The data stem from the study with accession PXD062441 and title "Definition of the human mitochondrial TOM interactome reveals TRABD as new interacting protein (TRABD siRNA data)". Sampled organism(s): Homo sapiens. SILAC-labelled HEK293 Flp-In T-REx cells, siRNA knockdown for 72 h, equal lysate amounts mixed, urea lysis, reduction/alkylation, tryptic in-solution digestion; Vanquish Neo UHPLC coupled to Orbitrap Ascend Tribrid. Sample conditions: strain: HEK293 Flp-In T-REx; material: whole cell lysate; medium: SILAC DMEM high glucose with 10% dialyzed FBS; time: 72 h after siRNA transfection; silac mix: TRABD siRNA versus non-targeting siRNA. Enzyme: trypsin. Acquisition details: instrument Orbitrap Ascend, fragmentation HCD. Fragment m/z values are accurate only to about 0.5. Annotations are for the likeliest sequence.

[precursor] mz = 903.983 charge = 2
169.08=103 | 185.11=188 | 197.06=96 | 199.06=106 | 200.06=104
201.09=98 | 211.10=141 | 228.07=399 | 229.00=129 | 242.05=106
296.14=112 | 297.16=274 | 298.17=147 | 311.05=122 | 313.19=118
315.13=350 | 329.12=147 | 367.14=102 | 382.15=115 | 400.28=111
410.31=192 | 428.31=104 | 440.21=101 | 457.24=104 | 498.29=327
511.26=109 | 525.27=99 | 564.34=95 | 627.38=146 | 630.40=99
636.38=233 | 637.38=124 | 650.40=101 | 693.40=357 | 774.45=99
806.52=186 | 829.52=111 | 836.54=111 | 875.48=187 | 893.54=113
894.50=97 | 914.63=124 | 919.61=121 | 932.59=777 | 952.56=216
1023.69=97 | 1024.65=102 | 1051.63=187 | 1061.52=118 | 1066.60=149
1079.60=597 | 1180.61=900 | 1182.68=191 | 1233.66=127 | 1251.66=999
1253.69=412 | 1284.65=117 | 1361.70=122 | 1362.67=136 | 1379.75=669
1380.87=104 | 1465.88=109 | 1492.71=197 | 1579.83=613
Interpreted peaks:
y(1)+ +R(+10.01): 185.11
y(4)+ +SIL: 498.29
y(6)+ +FE: 774.45
y(8)+ +GT: 932.59
y(9)+ +F: 1079.60
y(10)+ +T: 1180.61
y(11)+ +A: 1251.66
y(12)+ +Q: 1379.75
y(14)+ +SL: 1579.83
b(2)+ +VQ: 228.07
b(3)+ +S: 315.13
b(4)+ +L: 428.31
y(9)-H2O+: 1061.52
y(11)-H2O+: 1233.66
y(12)-H2O+: 1361.70
y(12)-NH3+: 1362.67
b(2)-NH3+: 211.10
b(3)-H2O+: 297.16
b(4)-H2O+: 410.31
a(4)+: 400.28
y(2)+ or b(3)-NH3+: 298.17
y(5)+ or b(6)+: 627.38
y(7)+ or b(8)+: 875.48
y(13)+ or b(14)-NH3+: 1492.71
y(12)+ iso1: 1380.87
Interpretation: VQSLQATFGTFESILR(+10.01), confident
Mods: a heavy SILAC label on R16
Elemental formula: C75[13C]6H129N17[15N]4O25
Matched intensity: 60%
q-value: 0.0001
Protein match: Cytoskeleton-associated protein 4 (CKAP4, Q07065)
Taxon: Homo sapiens
Precursor neutral mass: 1805.951 Da
Order not shown by the fragments: V1-Q2, G9-T10, F11-E12, S13-L15